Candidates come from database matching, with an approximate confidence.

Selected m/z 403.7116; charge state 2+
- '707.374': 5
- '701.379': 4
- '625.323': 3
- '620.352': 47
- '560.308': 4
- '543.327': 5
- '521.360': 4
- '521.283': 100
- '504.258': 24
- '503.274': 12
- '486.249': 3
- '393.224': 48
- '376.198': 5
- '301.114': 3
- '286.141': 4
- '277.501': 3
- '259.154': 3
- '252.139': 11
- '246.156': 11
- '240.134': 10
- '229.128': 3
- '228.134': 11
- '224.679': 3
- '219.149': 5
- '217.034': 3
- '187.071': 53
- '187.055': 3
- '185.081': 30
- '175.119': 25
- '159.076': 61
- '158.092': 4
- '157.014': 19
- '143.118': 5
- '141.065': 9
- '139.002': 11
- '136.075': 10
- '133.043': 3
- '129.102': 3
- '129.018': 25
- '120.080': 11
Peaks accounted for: 175.119 [y1 +R] | 246.156 [y2 +A] | 393.224 [y3 +F] | 521.283 [y4 +Q] | 620.352 [y5 +V] | 187.071 [b2 +DA] | 286.141 [b3 +V] | 158.092 [y1-NH3] | 229.128 [y2-NH3] | 376.198 [y3-NH3] | 503.274 [y4-H2O] | 504.258 [y4-NH3] | 159.076 [a2] | 228.134 [int. VQ] | 120.080 [immonium F]
Best match: DAVQFAR [confident, 99%]
Theoretical neutral mass: 805.4083 Da | Precursor error: +0.5 ppm | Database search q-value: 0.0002 | Measured neutral mass: 805.409 Da | Order not fixed by the main ion series: D1-A2

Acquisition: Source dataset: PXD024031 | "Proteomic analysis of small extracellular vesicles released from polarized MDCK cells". Sample from Canis lupus familiaris. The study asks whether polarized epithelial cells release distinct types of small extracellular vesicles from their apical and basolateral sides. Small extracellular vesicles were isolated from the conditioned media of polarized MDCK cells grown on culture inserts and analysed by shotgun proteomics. Recorded for this sample: strain: MDCK; material: small extracellular vesicles (100,000 g pellet) from conditioned medium; medium: culture medium without fetal bovine serum. Proteolysis: trypsin. Instrument for these spectra: Q Exactive.